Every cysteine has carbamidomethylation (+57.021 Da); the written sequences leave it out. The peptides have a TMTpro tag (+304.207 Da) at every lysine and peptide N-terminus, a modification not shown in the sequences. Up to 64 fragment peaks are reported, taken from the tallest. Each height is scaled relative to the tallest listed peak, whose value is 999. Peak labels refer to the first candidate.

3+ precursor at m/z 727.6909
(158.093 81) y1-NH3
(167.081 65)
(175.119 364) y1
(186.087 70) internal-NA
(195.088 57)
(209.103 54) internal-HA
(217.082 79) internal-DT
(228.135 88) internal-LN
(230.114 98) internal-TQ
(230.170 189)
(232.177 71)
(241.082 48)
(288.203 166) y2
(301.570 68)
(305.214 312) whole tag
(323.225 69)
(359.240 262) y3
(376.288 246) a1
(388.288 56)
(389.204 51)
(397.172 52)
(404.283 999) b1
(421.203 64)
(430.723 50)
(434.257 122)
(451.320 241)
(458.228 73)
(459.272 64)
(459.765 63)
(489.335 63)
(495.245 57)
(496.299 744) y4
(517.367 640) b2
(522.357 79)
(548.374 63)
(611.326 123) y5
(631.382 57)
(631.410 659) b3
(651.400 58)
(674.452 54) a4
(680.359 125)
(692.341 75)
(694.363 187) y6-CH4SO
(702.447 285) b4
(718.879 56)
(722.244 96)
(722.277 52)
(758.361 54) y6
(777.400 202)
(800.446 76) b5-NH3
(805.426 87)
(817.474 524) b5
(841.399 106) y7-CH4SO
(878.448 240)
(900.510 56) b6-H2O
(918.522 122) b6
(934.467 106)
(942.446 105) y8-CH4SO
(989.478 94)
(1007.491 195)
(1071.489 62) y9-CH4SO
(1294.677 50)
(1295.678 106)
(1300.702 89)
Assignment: VLNADTQETM[Oxidation]M[Oxidation]DHALR
Chance of being right: 99%
PTMs: oxidation on M10 and oxidation on M11; Chemical formula: C83[13C]7H150N24[15N]2O32S2; Theoretical neutral mass: 2180.0526 Da; Precursor mass error: -0.8 ppm; Bond coverage: 12 of 15; Source protein: Amyloid-beta A4 precursor protein-binding family A member 2 (Apba2, O35431); Position in protein: 441-456; Protein's organism: Rattus norvegicus; Stretches of unproven order: Q7-M10

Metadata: The biological source of the sample is Rattus norvegicus. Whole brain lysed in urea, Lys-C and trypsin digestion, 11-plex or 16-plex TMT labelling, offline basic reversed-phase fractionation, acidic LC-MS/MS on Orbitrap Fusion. Sample details: material: whole brain. Proteolysis: trypsin. Instrument: Orbitrap Fusion; fragmentation: HCD.